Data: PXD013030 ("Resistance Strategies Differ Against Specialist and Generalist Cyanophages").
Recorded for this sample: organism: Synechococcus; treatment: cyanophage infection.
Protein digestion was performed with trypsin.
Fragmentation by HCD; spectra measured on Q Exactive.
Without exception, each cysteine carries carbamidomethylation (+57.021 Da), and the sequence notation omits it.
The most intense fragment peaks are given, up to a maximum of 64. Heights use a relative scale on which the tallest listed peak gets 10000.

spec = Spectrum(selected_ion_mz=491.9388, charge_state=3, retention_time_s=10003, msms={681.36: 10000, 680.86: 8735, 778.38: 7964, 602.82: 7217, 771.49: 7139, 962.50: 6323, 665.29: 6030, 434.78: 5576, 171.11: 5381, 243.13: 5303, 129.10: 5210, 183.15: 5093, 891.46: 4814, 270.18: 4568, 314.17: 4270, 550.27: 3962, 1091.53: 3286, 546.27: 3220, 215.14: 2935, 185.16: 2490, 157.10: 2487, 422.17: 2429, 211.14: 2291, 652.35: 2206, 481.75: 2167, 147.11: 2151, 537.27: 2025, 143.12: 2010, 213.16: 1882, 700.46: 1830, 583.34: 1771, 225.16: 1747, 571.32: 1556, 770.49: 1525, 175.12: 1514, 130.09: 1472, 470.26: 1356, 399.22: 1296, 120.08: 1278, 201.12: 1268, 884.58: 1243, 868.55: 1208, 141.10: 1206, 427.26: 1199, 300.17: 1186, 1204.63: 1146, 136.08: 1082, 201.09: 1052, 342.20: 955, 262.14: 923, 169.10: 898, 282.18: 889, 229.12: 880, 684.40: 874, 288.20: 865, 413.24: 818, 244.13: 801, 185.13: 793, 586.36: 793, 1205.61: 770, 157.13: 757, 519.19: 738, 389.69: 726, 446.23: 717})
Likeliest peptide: IGVLEALIDKCDK
Certainty: 0.99
Also possible: none in contention
PTMs: only the fixed ones | Monoisotopic mass: 1472.7909 Da | Precursor mass error: +2.5 ppm | Share of listed intensity explained: 74% | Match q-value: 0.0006 | Precursor neutral mass: 1472.795 Da
Peak labels:
m/z 129.10: y1-H2O
m/z 130.09: y1-NH3
m/z 143.12: a2
m/z 147.11: y1
m/z 157.10: GV internal
m/z 157.13: AL-CO internal
m/z 171.11: b2
m/z 185.13: AL internal
m/z 185.16: VL-CO internal
m/z 201.09: EA internal
m/z 201.12: ID-CO internal
m/z 213.16: VL internal
m/z 215.14: LE-CO internal
m/z 229.12: ID internal
m/z 243.13: LE internal
m/z 262.14: y2
m/z 270.18: b3
m/z 314.17: LEA internal
m/z 342.20: VLE internal
m/z 389.69: y6^2+
m/z 413.24: VLEA internal
m/z 422.17: y3
m/z 427.26: LEAL internal
m/z 446.23: y7^2+
m/z 481.75: y8^2+
m/z 519.19: DKCD internal
m/z 537.27: y9-H2O^2+
m/z 546.27: y9^2+
m/z 550.27: y4
m/z 583.34: b6
m/z 602.82: y10^2+
m/z 652.35: y11^2+
m/z 665.29: y5
m/z 680.86: y12^2+
m/z 681.36: y12^2+ isotope
m/z 778.38: y6
m/z 891.46: y7
m/z 962.50: y8
m/z 1091.53: y9
m/z 1204.63: y10